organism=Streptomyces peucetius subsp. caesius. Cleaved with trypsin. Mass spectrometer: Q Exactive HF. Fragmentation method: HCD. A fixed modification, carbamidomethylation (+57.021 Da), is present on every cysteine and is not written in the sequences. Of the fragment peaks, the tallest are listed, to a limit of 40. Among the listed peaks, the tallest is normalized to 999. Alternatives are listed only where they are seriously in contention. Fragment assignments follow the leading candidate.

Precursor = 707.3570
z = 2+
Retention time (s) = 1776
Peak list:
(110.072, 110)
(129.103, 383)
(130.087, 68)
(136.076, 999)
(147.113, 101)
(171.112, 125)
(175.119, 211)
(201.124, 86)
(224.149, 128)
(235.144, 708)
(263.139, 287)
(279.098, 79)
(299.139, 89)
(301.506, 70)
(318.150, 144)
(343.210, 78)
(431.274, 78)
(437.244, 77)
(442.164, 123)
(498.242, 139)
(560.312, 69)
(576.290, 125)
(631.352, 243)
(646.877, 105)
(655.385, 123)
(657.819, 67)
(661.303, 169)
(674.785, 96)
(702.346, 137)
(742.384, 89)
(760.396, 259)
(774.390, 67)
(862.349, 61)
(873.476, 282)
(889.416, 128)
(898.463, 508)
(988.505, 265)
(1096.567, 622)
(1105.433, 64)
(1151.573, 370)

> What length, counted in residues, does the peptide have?
Peptide length = 13 residues.

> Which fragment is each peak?
175.119 y1+ +R; 343.210 y3+ +AP; 702.346 y6+ +TEE; 898.463 y8+ +PV; 1096.567 y10+ +PT; 171.112 b2+ +LG; 318.150 b3+ +M[+15.9949]; 498.242 b5-H2O+

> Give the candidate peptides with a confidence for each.
LGM[+15.9949]PTPVTEEAPR (90%)
Likely interfering peptide: VYYDLEAERQK, 2+, precursor 707.35. Ions: 147.113 y1+; 263.139 b2+; 431.274 y3+; 631.352 y5+; 760.396 y6+; 873.476 y7+; 988.505 y8+; 1151.573 y9+